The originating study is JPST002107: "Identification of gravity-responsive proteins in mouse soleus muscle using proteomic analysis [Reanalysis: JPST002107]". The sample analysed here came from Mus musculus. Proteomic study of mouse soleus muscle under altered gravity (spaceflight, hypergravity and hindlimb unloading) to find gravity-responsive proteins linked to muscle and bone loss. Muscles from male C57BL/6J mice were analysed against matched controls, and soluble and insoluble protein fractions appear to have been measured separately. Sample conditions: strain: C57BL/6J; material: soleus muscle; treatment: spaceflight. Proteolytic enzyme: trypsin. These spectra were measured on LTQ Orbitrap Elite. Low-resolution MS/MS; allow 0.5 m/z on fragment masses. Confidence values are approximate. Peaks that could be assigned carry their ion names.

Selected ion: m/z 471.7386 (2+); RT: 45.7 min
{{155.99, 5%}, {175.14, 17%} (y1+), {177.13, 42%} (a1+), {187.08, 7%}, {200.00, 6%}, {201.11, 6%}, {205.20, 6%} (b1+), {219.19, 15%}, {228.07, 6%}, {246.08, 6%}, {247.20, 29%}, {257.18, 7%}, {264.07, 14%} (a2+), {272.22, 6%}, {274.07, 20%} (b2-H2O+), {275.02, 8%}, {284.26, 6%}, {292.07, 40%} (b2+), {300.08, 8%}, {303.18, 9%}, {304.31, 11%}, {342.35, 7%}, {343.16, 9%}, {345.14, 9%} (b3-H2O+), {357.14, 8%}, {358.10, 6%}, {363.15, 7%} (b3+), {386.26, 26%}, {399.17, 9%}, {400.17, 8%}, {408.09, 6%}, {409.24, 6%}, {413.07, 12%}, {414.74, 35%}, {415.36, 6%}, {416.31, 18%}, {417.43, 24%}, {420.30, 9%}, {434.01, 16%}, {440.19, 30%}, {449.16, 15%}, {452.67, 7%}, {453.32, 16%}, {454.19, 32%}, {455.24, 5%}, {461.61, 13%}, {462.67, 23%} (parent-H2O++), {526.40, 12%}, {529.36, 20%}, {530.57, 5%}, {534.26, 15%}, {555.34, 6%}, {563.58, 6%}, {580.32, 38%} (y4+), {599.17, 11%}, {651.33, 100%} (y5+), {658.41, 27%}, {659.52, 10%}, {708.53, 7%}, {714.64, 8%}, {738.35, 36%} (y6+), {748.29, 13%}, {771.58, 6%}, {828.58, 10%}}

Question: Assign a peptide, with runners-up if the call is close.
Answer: [+57.0215]-FSAYLER, probability 0.85

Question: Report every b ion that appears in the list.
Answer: b1, b2 and b3.